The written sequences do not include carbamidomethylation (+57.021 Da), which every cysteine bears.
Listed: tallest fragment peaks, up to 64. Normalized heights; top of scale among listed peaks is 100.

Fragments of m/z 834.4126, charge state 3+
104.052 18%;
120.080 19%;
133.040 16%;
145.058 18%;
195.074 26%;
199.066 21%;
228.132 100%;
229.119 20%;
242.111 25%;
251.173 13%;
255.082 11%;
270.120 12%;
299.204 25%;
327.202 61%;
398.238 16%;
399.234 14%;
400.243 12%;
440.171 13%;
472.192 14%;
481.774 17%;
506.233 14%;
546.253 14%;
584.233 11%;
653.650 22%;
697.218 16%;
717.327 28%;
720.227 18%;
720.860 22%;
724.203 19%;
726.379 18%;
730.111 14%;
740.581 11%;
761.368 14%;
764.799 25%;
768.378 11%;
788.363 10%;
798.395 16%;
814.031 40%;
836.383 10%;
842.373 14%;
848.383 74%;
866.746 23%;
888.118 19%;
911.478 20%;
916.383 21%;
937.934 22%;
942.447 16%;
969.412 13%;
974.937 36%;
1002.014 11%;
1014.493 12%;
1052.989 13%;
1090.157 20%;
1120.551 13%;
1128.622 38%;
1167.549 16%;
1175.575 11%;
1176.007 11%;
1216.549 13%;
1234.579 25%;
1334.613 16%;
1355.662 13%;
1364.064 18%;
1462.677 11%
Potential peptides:
  (carb)-AIVAGDEVIQEVDTVASECPSLR, probability 0.40
Measured neutral mass: 2500.216 Da
Labelled peaks:
104.052 18% (unknown);
120.080 19% (unknown);
133.040 16% (unknown);
145.058 18% (unknown);
195.074 26% (unknown);
199.066 21% (unknown);
228.132 100% (b2);
229.119 20% (unknown);
242.111 25% (unknown);
251.173 13% (unknown);
255.082 11% (unknown);
270.120 12% (unknown);
299.204 25% (a3);
327.202 61% (b3);
398.238 16% (b4);
399.234 14% (unknown);
400.243 12% (unknown);
440.171 13% (unknown);
472.192 14% (unknown);
481.774 17% (unknown);
506.233 14% (unknown);
546.253 14% (unknown);
584.233 11% (unknown);
653.650 22% (unknown);
697.218 16% (unknown);
717.327 28% (unknown);
720.227 18% (unknown);
720.860 22% (unknown);
724.203 19% (unknown);
726.379 18% (unknown);
730.111 14% (unknown);
740.581 11% (unknown);
761.368 14% (unknown);
764.799 25% (unknown);
768.378 11% (unknown);
788.363 10% (unknown);
798.395 16% (b8);
814.031 40% (unknown);
836.383 10% (unknown);
842.373 14% (unknown);
848.383 74% (y7);
866.746 23% (unknown);
888.118 19% (unknown);
911.478 20% (b9);
916.383 21% (unknown);
937.934 22% (unknown);
942.447 16% (unknown);
969.412 13% (unknown);
974.937 36% (unknown);
1002.014 11% (unknown);
1014.493 12% (unknown);
1052.989 13% (unknown);
1090.157 20% (unknown);
1120.551 13% (unknown);
1128.622 38% (unknown);
1167.549 16% (unknown);
1175.575 11% (unknown);
1176.007 11% (unknown);
1216.549 13% (y11-H2O);
1234.579 25% (y11);
1334.613 16% (unknown);
1355.662 13% (unknown);
1364.064 18% (unknown);
1462.677 11% (y13)

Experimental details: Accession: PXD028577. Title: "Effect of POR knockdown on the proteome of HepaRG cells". Derived from Homo sapiens. Recorded for this sample: strain: HepaRG; material: differentiated HepaRG cells; genotype: vector control. Protein digestion was performed with trypsin. Mass spectrometer used: 6550 iFunnel Q-TOF LC/MS.